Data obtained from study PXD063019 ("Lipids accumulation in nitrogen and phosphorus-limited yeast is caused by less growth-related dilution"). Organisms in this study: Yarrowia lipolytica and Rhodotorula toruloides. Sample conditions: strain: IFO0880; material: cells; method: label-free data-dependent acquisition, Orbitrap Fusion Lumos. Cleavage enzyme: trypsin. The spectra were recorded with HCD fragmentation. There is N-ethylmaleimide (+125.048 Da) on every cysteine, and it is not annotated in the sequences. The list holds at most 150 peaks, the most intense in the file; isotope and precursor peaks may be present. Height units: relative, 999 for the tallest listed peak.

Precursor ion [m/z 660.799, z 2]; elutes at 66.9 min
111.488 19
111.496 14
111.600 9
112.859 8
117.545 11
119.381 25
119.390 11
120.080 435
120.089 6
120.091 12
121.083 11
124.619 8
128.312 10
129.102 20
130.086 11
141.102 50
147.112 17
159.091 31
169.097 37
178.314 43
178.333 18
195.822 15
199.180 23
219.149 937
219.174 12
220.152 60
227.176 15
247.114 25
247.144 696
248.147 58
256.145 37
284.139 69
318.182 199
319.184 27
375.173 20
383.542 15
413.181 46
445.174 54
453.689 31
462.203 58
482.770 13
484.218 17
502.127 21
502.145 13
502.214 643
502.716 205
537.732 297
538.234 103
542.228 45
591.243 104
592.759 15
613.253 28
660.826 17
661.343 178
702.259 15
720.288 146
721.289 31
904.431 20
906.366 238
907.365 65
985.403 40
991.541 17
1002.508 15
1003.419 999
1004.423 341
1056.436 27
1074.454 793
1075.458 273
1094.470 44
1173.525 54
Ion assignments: y_1 at 147.11, y_2 at 375.17, y_3 at 462.20, y_4 at 591.24, y_5 at 720.29, y_6 at 906.37, y_6^2 at 453.69, y_7 at 1003.42, y_7^2 at 502.21, y_8 at 1074.45, y_8^2 at 537.73, y_9 at 1173.53, b_2 at 247.14, b_3 at 318.18, y_1-H2O at 129.10, y_1-NH3 at 130.09, y_3-NH3 at 445.17, y_7-H2O at 985.40, y_8-H2O at 1056.44, a_2 at 219.15, AP-CO internal at 141.10, AP internal at 169.10, PW-CO internal at 256.15, PW internal at 284.14, PWE internal at 413.18, APWE internal at 484.22, PWEE internal at 542.23, imm. F at 120.08, imm. W at 159.09, imm. F iso1 at 121.08, a_2 iso1 at 220.15, b_2 iso1 at 248.15, b_3 iso1 at 319.18, y_7^2 iso1 at 502.72, y_8^2 iso1 at 538.23, y_5 iso1 at 721.29, y_6 iso1 at 907.37, y_7 iso1 at 1004.42, y_8 iso1 at 1075.46
Rank 1: FVAPWEESCK
Posterior probability: 0.99
Could also be: n/a
PTMs: only the fixed ones | Share of listed intensity explained: 91% | Specificity: one end was not made by the enzyme | Order not fixed by the main ion series: none